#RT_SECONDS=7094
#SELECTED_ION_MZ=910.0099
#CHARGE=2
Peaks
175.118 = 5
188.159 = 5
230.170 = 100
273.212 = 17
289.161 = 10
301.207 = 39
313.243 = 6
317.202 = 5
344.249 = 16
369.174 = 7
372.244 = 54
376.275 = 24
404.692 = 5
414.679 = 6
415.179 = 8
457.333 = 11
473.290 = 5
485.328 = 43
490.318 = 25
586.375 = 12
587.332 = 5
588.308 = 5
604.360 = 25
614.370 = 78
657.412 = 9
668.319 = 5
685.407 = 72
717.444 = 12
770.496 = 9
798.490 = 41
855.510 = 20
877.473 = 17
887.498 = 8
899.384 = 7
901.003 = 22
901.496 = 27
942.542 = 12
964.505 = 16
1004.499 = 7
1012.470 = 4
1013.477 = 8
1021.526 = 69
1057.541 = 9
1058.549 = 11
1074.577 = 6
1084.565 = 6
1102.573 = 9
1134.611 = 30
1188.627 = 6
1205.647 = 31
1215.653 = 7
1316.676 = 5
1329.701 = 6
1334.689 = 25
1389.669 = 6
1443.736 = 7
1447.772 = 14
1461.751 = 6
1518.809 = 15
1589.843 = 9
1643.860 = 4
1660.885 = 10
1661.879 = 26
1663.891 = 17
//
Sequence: [+229.1629]-AALEALGSC[+57.0215]LNNK[+229.1629]
Probability: 99%
Lower-ranked matches: none
Modifications: a TMT 6/10/11-plex tag on the N-terminus, carbamidomethylation on C9 and a TMT 6/10/11-plex tag on K13; Error: -1.2 ppm; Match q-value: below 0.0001; Protein: Serine hydroxymethyltransferase (SHMT2, A0ABI7YGU1); Position in protein: 411-423
Assignments:
- 230.170: whole tag
- 273.212: a1
- 301.207: b1
- 344.249: a2
- 372.244: b2
- 376.275: y1
- 457.333: a3
- 473.290: y2-NH3
- 485.328: b3
- 490.318: y2
- 586.375: a4
- 587.332: y3-NH3
- 604.360: y3
- 614.370: b4
- 657.412: a5
- 685.407: b5
- 717.444: y4
- 770.496: a6
- 798.490: b6
- 855.510: b7
- 877.473: y5
- 901.003: precursor-H2O^2
- 901.496: precursor-NH3^2
- 942.542: b8
- 964.505: y6
- 1004.499: y7-NH3
- 1021.526: y7
- 1074.577: a9
- 1084.565: b9-H2O
- 1102.573: b9
- 1134.611: y8
- 1188.627: y9-NH3
- 1205.647: y9
- 1215.653: b10
- 1316.676: y10-H2O
- 1329.701: b11
- 1334.689: y10
- 1443.736: b12
- 1447.772: y11
- 1518.809: y12

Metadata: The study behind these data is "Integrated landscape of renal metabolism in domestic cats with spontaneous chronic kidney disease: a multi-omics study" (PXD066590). Sample source (organism): Felis catus. Sample conditions: material: kidney cortex. Proteolysis was carried out with trypsin. Spectra from Orbitrap Fusion Lumos.